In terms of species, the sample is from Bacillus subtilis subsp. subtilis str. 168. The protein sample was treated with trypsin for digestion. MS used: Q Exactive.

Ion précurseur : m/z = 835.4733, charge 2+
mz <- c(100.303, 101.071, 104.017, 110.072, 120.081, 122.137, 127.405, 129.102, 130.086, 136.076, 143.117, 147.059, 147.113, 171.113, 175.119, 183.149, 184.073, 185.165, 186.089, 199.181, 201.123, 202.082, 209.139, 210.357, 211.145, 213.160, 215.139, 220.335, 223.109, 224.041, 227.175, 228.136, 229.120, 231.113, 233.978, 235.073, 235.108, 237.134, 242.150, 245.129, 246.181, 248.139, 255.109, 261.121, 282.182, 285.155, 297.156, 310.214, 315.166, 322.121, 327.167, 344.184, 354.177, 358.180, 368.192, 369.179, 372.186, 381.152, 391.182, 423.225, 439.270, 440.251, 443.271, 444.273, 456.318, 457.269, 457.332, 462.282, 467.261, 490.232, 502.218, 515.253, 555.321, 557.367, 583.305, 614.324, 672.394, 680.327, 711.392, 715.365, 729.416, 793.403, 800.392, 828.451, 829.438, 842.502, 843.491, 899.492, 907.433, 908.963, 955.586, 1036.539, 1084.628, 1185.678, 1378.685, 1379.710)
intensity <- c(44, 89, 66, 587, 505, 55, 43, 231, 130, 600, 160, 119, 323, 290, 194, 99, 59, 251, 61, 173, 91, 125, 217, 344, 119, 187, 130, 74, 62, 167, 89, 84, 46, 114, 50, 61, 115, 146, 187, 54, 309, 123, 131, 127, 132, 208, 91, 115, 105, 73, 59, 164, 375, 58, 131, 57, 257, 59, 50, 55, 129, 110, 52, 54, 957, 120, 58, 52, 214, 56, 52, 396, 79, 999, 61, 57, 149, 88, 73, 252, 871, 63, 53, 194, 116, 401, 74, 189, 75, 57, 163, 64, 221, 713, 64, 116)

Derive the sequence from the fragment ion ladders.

The 2+ precursor at m/z 835.4733 corresponds to a neutral mass of 1668.932 Da.

y series | from C-terminus | start H2O + H+ (19.018):
y1 147.113: +128.095 = K
y2 246.181: +99.068 = V
y4 456.318: +210.137 = possibly L/I + P (order not shown)
y5 557.367: +101.049 = T
y6 672.394: +115.027 = maybe D
y7 729.416: +57.022 = G
y8 842.502: +113.086 = L/I
y9 955.586: +113.084 = L/I
y10 1084.628: +129.042 = E
y11 1185.678: +101.050 = T
Step from the final y ion to the whole peptide (MH+): 484.26 = a stretch of undetermined residues

b series, read from the N-terminus, beginning at a proton (1.007):
b2 171.113: +170.106 = possibly A + V, or G + L/I (order not shown)
b3 285.155: +114.042 = N
b4 372.186: +87.031 = S
b? 715.365: +343.179 = a stretch of undetermined residues
b? 828.451: +113.086 = L/I

Between the cleavages of b 372.186 and y 1185.678, by the precursor mass: 113.08 = L/I

The steps fix <170.106>NSLTELLG<115.027>T<210.137>VK, where a mass stands for residues that they leave open. Mass does not tell L from I, so L stands for either.

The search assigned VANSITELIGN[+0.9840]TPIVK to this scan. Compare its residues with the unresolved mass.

170.106: VA, 170.106 by calculation
115.027: N[+0.9840], 115.027 by calculation
210.137: PI, 210.137 by calculation
The peptide's calculated mass is 1668.930 Da.

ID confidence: 99%
Interpreted peaks:
147.113  y1
246.181  y2
456.318  y4
557.367  y5
672.394  y6
729.416  y7
842.502  y8
955.586  y9
1084.628  y10
1185.678  y11
171.113  b2
285.155  b3
372.186  b4
715.365  b7
828.451  b8
129.102  y1-H2O
130.086  y1-NH3
354.177  b4-H2O
467.261  b5-H2O
143.117  a2
183.149  internal-PI-CO
184.073  internal-NS-H2O
185.165  internal-IV-CO
186.089  internal-AN
199.181  internal-LI-CO
201.123  internal-SI
202.082  internal-NS
211.145  internal-PI
213.160  internal-IV
215.139  internal-IT
227.175  internal-LI
297.156  internal-NSI-H2O
310.214  internal-PIV
315.166  internal-NSI
344.184  internal-ITE
457.269  internal-ITEL